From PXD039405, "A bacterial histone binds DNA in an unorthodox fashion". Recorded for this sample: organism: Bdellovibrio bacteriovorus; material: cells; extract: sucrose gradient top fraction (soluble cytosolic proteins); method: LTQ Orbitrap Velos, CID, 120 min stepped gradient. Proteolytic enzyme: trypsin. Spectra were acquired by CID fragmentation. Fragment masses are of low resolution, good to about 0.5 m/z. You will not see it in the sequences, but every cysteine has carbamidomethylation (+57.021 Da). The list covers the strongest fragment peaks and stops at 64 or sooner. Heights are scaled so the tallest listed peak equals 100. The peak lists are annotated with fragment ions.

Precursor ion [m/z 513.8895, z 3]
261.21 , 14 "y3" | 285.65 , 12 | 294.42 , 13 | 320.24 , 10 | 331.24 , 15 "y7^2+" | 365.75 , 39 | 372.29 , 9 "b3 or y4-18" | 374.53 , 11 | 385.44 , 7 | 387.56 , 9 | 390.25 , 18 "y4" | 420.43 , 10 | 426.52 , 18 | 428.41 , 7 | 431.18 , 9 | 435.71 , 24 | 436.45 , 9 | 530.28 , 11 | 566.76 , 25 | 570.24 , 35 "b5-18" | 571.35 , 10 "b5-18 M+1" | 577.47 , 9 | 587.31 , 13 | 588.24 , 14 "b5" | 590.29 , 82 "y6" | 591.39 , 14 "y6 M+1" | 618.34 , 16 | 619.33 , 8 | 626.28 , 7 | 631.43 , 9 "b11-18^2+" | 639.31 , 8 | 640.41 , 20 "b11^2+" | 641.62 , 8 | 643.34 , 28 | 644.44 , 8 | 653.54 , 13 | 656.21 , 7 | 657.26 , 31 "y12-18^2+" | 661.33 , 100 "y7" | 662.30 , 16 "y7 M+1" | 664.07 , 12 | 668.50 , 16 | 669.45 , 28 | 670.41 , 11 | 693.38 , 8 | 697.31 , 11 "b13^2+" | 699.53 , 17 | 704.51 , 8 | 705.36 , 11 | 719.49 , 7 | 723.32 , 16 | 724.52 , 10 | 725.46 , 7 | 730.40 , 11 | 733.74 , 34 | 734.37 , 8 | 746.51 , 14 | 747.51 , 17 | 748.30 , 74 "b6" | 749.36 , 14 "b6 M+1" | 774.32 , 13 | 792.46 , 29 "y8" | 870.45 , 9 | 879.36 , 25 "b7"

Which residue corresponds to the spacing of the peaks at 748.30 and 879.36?
They sit 131.06 apart, and that matches methionine (M) (residue mass 131.04).

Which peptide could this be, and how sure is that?
* HAYESCMASLEGGK (99%)

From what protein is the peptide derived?
Cystathionine gamma-synthase (B9G79_00685, A0A1Z3ND33, Bdellovibrio bacteriovorus), residues 57 to 70.

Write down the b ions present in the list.
b5, b6, b7, b11 and b13.

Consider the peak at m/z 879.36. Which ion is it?
At m/z 879.36 the ion is b7, which denotes the first 7 residues (HAYESCM), charge 1+.